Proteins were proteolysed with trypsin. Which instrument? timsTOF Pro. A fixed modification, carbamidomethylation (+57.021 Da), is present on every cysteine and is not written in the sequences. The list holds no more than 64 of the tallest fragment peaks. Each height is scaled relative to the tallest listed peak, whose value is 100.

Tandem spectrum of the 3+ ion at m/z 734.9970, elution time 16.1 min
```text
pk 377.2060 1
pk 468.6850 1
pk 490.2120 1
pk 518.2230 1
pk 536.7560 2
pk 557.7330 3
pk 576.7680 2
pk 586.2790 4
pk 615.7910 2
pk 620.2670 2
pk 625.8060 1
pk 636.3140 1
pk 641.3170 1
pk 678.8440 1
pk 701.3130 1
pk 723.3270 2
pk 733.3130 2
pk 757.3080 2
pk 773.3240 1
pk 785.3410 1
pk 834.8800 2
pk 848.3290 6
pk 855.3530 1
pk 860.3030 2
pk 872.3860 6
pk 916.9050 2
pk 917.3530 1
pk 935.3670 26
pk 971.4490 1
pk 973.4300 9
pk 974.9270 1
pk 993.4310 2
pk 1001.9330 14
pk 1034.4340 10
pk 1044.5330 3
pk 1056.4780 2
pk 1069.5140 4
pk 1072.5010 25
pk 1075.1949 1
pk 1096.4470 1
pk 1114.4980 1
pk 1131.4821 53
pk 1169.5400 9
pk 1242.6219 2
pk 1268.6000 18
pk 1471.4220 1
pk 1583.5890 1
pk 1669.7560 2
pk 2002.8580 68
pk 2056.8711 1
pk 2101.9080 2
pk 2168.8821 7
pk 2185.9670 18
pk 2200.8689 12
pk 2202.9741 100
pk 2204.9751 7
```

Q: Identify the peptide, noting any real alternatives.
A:
- TVGNYVHSDVPVSDNEDNNK, 0.99

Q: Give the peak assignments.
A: 518.2230 is b5-NH3; 536.7560 is b10 2+; 557.7330 is y10-NH3 2+; 576.7680 is b11-NH3 2+; 615.7910 is y11 2+; 625.8060 is b12-H2O 2+; 701.3130 is y19 3+; 733.3130 is y6; 785.3410 is y14 2+; 834.8800 is y15 2+; 848.3290 is y7; 917.3530 is y8-H2O; 935.3670 is y8; 973.4300 is b9; 993.4310 is y18-NH3 2+; 1001.9330 is y18 2+; 1034.4340 is y9; 1072.5010 is b10; 1131.4821 is y10; 1169.5400 is b11; 1268.6000 is b12; 2002.8580 is y18; 2056.8711 is b19; 2101.9080 is y19; 2202.9741 is precursor